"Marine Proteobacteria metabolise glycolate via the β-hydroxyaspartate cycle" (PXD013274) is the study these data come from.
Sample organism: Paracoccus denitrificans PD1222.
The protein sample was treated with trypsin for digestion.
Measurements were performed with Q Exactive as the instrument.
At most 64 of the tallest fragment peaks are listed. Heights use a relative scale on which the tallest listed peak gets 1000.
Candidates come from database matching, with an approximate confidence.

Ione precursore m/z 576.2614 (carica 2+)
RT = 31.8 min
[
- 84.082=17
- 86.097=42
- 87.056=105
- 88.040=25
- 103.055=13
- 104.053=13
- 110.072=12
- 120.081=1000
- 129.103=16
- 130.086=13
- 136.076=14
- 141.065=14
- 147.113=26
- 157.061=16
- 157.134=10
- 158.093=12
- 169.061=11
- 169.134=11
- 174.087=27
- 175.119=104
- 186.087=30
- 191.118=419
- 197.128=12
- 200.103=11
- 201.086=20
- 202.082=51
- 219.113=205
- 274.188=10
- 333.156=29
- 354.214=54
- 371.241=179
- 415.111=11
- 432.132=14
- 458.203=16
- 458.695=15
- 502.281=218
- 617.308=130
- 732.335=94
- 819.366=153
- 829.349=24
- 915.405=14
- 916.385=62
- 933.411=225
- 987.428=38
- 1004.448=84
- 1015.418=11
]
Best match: FANSDDMPVR
Match probability: 0.99
Modified residues: none; Chemical formula: C48H74N14O17S; Theoretical neutral mass: 1150.5077 Da; Precursor mass error: +0.5 ppm; Backbone bonds with an ion: 9 of 9; From protein: Inosine-5'-monophosphate dehydrogenase (guaB, A1AZL0); Residues: 139-148; Protein's organism: Paracoccus denitrificans; Observed mass: 1150.508 Da; Order taken from the database: none
Assignments: 87.06 = imm N, 88.04 = imm D, 104.05 = imm M, 120.08 = imm F, 158.09 = y1-NH3, 169.13 = internal PV-CO, 174.09 = internal NS-CO, 175.12 = y1, 186.09 = internal AN, 191.12 = a2, 197.13 = internal PV, 202.08 = internal NS, 219.11 = b2, 274.19 = y2, 333.16 = b3, 354.21 = y3-NH3, 371.24 = y3, 458.20 = y8-H2O++, 458.70 = y8-NH3++, 502.28 = y4, 617.31 = y5, 732.34 = y6, 819.37 = y7, 915.41 = y8-H2O, 916.39 = y8-NH3, 933.41 = y8, 987.43 = y9-NH3, 1004.45 = y9